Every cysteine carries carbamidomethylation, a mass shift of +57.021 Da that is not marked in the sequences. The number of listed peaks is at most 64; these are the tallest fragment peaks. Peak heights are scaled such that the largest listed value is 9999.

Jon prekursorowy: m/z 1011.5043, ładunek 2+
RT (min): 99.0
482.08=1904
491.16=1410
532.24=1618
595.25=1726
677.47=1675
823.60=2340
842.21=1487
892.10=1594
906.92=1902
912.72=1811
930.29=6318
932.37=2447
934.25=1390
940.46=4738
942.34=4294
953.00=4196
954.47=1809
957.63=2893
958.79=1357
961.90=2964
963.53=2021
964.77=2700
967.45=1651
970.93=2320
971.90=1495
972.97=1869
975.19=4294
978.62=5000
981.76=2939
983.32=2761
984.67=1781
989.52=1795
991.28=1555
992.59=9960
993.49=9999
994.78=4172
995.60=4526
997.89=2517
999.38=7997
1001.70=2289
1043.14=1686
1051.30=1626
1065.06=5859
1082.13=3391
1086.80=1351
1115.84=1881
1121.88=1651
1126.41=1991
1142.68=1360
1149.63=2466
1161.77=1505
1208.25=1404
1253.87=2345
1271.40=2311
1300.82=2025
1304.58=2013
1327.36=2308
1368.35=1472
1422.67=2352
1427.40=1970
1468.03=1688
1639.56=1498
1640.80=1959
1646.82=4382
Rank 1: DGVFLYFEDNAGVIVNNK[+8.0142] 0.55
Ions assigned: y4+ 482.08, b5+ 532.24, y5+ 595.25, b6-H2O+ or y6-NH3+ 677.47, b7+ 842.21, b11+ 1271.40

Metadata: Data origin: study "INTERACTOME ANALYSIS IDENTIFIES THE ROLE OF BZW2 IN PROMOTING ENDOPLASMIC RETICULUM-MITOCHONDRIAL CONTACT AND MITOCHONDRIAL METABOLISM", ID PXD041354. The sample material stems from Homo sapiens. Conditions of this sample: strain: HEK293; material: cells; genotype: stable BZW2 expression; extract: anti-FLAG immunoprecipitation. Enzyme: trypsin. How were the spectra acquired? On Orbitrap Fusion, using CID. The fragment scans are low resolution (about ±0.5 m/z).